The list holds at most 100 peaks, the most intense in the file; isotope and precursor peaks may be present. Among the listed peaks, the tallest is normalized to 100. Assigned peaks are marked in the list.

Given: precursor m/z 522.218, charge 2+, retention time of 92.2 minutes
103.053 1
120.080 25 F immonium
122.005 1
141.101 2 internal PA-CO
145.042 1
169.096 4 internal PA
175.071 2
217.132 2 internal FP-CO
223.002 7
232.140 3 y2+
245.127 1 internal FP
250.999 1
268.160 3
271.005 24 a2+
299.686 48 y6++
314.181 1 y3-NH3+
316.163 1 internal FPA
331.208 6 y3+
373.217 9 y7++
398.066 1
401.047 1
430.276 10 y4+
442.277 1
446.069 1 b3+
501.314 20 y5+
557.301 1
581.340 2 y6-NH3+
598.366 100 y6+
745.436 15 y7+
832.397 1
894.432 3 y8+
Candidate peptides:
  C(mmts)C(mmts)FPAVVGR (confident)
Modifications: methylthio (MMTS) blocking on C1 and methylthio (MMTS) blocking on C2; Elemental formula: C43H70N12O10S4; Monoisotopic mass: 1042.4221 Da; Backbone bonds with an ion: 7 of 8; Order not fixed by the main ion series: G8-R9

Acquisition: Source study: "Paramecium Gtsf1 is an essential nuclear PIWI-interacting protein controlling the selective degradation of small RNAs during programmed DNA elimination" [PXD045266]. Sampled organism(s): Paramecium triaurelia. Conditions of this sample: strain: 51; material: whole cells; time: about 1.5 h before onset of autogamy; extract: anti-FLAG immunoprecipitation. Proteins were subjected to digestion with trypsin. Instrument for these spectra: LTQ Orbitrap Elite.